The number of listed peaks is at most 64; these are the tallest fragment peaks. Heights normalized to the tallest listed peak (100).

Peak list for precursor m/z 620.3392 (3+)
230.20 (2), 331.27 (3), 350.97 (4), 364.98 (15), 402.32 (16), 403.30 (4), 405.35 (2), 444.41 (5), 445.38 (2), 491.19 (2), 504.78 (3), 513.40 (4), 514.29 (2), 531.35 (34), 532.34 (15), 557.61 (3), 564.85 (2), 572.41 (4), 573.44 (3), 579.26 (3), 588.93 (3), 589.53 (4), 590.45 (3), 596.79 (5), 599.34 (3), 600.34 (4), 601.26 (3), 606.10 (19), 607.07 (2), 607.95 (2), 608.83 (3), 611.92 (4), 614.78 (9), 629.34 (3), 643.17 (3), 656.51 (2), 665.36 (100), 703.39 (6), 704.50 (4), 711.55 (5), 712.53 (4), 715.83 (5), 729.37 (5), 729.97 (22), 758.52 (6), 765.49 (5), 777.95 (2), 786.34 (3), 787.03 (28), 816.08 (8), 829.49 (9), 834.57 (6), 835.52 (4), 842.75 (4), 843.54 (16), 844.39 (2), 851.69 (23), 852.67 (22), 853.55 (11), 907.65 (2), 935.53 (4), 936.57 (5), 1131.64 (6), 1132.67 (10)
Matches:
  [+229.1629]-TIQRPVTMGDEGGLR (prob. 99%)
Modifications: a TMT 6/10/11-plex tag on the N-terminus
Elemental formula: C75[13C]4H136N23[15N]O25S
Monoisotopic mass: 1857.9934 Da
Precursor error: +1.3 ppm
Share of listed intensity explained: 45%
Bond coverage: 8 of 14
From protein: Helicase-like transcription factor (HLTF, Q14527)
Residues: 617-631
Taxon: Homo sapiens
Measured neutral mass: 1857.996 Da
Order not fixed by the main ion series: P5-V6, T7-M8, G9-D10, G12-R15
Annotation:
  331.27 b1
  364.98 b4(2+)
  402.32 y4
  403.30 y4+i
  444.41 b2
  445.38 b2+i
  531.35 y5
  532.34 y5+i
  572.41 b3
  614.78 parent-H2O(3+)
  629.34 y6-NH3
  665.36 b10(2+)
  703.39 y7
  711.55 b4-NH3
  729.37 b11(2+)
  935.53 y9
  1131.64 y11

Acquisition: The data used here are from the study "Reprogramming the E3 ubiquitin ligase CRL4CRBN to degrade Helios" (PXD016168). The origin of the sample is Homo sapiens. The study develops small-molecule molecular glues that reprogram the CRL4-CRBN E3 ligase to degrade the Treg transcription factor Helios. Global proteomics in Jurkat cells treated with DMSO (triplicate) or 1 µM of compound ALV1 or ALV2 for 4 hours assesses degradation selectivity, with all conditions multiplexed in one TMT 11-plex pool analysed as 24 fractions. Recorded for this sample: run type: fraction series; strain: Jurkat; material: cells; health: T-cell acute lymphoblastic leukemia cell line; time: 4 hours; tmt channels: vehicle (DMSO) x3, ALV1 1 µM, ALV2 1 µM; fraction: 20. The protein sample was treated with trypsin for digestion. Fragmentation: CID; instrument: Orbitrap Fusion Lumos. Fragment tolerance: 0.5 m/z.